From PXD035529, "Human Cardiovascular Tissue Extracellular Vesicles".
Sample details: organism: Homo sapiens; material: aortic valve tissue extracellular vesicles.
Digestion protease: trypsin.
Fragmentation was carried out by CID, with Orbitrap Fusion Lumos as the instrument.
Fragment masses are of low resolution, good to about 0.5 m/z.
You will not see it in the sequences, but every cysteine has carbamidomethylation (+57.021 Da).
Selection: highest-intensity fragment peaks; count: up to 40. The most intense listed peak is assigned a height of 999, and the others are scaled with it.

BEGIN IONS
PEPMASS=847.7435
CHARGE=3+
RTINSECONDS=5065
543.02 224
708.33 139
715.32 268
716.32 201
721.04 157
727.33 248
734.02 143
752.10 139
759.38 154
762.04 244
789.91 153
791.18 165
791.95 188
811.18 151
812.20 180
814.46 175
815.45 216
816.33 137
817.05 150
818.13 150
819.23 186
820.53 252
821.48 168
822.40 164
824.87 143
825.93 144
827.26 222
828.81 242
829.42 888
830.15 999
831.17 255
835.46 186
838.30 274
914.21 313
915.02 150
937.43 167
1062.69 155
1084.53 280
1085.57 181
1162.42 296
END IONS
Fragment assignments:
  543.02 b9++
  715.32 y7
  727.33 b6
  829.42 y8
  914.21 b16++
  937.43 b8
  1062.69 b19++
  1084.53 b9
  1085.57 b9 isotope
  1162.42 b21++
Suggested sequence: HDPTFEPLFPSETTLNPSLAQEA
Confidence: good
Runners-up: none
Explained intensity: 33%
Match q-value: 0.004
Observed mass: 2540.209 Da
Peptide ends: one end was not made by the enzyme
Order taken from the database: H1-E6, P7-L8, P10-L15, P17-L19, A20-Q21, E22-A23